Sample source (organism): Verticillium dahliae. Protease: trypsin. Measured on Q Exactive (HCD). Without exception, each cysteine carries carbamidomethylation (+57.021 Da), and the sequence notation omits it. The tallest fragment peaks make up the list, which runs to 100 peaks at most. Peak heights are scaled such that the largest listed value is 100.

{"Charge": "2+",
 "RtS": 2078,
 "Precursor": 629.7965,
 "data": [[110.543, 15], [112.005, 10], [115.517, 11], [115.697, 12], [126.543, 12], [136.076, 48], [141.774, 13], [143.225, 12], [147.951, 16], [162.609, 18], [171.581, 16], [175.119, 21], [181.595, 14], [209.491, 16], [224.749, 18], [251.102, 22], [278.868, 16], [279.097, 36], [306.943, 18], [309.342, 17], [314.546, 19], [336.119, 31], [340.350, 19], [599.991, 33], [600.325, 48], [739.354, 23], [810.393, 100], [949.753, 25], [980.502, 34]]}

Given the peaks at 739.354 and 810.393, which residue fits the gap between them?
That is a gap of 71.039, so it matches alanine (A) (residue mass 71.037).

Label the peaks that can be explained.
- 175.119: y1+ +R
- 739.354: y5+
- 810.393: y6+ +A
- 980.502: y8+ +GI
- 279.097: b2+ +YD
- 336.119: b3+ +G
- 251.102: a2+
- 136.076: Imm-Y

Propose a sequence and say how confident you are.
YDGIAECFKR [very strong]

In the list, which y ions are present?
y1, y5, y6 and y8.

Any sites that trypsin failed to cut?
1 found, after K9.